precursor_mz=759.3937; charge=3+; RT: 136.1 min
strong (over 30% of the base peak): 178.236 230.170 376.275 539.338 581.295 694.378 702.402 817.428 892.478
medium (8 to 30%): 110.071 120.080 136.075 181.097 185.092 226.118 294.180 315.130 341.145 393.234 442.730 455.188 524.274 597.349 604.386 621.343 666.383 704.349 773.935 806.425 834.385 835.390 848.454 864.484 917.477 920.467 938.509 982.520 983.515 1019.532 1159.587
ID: [TMT6plex]-YMGLPTPQDNLDYYK[TMT6plex] (very strong)
Modifications: a TMT 6/10/11-plex tag on the N-terminus and a TMT 6/10/11-plex tag on K15 | Theoretical neutral mass: 2275.1601 Da | Precursor error: -0.3 ppm | Matched intensity: 62% | Bonds covered: 10 of 14 | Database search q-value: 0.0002 | Protein: Dipeptidyl peptidase 4 (DPP4, Q9N2I7) | Location: 669-683 | Species: Felis catus | Residues whose order the peaks leave open: P5-T6, P7-Q8, D9-L11
Peak identities: y1 (376.275); y2 (539.338); y3 (702.402); y4 (817.428); y7 (1159.587); b1 (393.234); b2 (524.274); b3 (581.295); b4 (694.378); b6 (892.478); a4 (666.383); a6 (864.484); internal-PQ (226.118); internal-PQD (341.145); internal-PQDN (455.188); Imm-Y (136.075); cleaved tag (230.170)

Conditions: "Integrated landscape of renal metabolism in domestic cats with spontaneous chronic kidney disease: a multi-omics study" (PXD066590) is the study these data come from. Sample: Felis catus. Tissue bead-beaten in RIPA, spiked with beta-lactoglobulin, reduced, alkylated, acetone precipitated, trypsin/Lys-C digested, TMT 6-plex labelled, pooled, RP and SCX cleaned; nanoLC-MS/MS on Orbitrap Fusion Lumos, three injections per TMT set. Experimental condition: material: kidney cortex. Digestion protease: trypsin. Spectra were acquired on Orbitrap Fusion Lumos.